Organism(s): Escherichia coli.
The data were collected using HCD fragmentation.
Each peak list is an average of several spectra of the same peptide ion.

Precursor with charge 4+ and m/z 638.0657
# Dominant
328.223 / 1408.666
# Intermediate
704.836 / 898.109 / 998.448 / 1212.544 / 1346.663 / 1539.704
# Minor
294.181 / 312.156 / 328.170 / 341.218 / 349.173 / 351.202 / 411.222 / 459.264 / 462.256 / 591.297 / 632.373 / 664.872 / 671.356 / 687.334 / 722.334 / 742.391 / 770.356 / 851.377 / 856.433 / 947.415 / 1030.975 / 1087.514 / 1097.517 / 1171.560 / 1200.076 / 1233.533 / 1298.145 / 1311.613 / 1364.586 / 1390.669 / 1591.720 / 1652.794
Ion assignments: 312.16: int. PVD, 328.17: b3-CH4SO, 328.22: int. TII, 349.17: y3, 411.22: int. PVDV, 459.26: int. TIIM, 462.26: y4, 591.30: y5, 687.33: int. PVDVFE, 704.84: y12²⁺, 722.33: y6, 770.36: y13²⁺, 851.38: y7, 998.45: y8, 1097.52: y9, 1212.54: y10, 1311.61: y11, 1408.67: y12, 1539.70: y13, 1652.79: y14
Best candidate: M[Oxidation]LMYKTIIMPVDVFEMELSDK
Match confidence: 0.70
Close rivals: MLM[Oxidation]YKTIIMPVDVFEMELSDK, probability 0.30
Too few site-determining ions to place the modification firmly.